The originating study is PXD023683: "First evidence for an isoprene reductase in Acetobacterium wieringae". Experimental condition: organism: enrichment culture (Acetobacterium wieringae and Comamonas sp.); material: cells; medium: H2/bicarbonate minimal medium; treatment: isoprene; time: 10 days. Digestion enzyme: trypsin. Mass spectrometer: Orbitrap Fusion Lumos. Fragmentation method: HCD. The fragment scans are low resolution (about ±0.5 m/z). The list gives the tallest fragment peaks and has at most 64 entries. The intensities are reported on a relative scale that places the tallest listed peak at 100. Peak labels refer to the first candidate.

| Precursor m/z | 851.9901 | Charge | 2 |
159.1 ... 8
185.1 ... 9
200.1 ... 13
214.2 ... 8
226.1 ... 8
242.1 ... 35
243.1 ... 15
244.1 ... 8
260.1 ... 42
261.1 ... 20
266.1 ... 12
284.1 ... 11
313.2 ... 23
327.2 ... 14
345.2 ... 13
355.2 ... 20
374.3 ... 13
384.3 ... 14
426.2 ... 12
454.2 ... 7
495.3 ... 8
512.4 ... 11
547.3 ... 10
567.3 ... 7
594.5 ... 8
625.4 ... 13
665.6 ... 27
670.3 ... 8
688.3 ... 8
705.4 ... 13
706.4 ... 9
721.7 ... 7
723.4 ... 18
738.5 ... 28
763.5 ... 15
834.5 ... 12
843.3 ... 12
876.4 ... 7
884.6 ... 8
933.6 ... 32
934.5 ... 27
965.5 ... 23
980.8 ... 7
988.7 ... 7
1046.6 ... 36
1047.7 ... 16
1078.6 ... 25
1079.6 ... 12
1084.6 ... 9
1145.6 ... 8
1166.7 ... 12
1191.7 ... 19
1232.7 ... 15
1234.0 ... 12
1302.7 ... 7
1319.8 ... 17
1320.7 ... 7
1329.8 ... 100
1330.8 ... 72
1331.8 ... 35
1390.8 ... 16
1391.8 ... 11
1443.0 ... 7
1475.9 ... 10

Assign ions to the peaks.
{"y(2) +NK": 261.1, "y(3) +I": 374.3, "y(5) +GY": 594.5, "y(6) +E": 723.4, "y(8) +LE": 965.5, "y(9) +L": 1078.6, "y(10) +I": 1191.7, "y(11) +Q": 1319.8, "y(12) +A": 1390.8, "b(2) +KA": 200.1, "b(3) +I": 313.2, "b(4) +A": 384.3, "b(5) +Q": 512.4, "b(6) +I": 625.4, "b(7) +L": 738.5, "b(9) +LE": 980.8, "b(11) +EG": 1166.7, "b(12) +Y": 1329.8, "b(12)++": 665.6, "b(13) +I": 1443.0, "y(6)-H2O": 705.4, "y(11)-NH3": 1302.7, "b(5)-NH3": 495.3, "b(8)-NH3 or y(7)-H2O": 834.5, "precursor-H2O++": 843.3, "y(9) 13C": 1079.6, "y(11) 13C": 1320.7, "b(12) 13C": 1330.8, "y(12) 13C": 1391.8}

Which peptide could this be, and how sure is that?
KAIAQILLEEGYINK
Conf.: 99%

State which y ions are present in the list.
y2, y3, y5, y6, y8, y9, y10, y11 and y12.

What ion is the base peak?
Identity of m/z 1329.8: b(12) - the first 12 residues (KAIAQILLEEGY), charge 1+.

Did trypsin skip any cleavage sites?
Yes: after K1 (1 in all).